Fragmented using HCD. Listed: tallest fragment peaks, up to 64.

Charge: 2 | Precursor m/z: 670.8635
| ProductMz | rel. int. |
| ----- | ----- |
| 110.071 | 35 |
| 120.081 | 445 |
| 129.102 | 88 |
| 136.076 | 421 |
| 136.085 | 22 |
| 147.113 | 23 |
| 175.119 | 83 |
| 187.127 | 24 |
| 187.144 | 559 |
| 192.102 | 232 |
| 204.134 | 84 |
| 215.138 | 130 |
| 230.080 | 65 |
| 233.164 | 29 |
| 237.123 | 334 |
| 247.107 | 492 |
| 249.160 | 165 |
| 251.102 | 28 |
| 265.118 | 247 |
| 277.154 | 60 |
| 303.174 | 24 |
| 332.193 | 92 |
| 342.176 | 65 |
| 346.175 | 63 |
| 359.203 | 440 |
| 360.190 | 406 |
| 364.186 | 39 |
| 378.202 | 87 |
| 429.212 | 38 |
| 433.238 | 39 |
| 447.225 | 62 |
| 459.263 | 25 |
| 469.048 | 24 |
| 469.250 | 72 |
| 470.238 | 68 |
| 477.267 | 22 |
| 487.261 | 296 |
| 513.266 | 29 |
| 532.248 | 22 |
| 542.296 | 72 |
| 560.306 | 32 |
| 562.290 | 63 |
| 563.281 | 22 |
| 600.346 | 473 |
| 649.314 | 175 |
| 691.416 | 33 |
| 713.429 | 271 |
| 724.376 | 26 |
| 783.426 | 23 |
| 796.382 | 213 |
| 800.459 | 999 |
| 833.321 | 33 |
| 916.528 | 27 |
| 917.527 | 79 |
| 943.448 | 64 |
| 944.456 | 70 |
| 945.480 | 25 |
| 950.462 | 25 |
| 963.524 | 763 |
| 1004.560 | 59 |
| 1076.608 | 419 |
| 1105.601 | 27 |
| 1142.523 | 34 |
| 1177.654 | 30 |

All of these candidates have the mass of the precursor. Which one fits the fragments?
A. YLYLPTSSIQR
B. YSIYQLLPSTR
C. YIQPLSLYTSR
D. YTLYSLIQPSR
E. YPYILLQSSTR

D - YTLYSLIQPSR.

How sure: 99%
Annotation: {"immonium Y": 136.076, "y1": 175.119, "int TL-28": 187.144, "int TL": 215.138, "a2": 237.123, "b2-18": 247.107, "int LY-28": 249.160, "int YS": 251.102, "b2": 265.118, "int LY": 277.154, "y3-17": 342.176, "int LYS-18": 346.175, "y3": 359.203, "b3-18": 360.190, "int LYS": 364.186, "b3": 378.202, "y4-18": 469.250, "y4-17": 470.238, "int LYSL": 477.267, "y4": 487.261, "y5": 600.346, "y6": 713.429, "y7": 800.459, "y8": 963.524, "y9": 1076.608, "y10": 1177.654}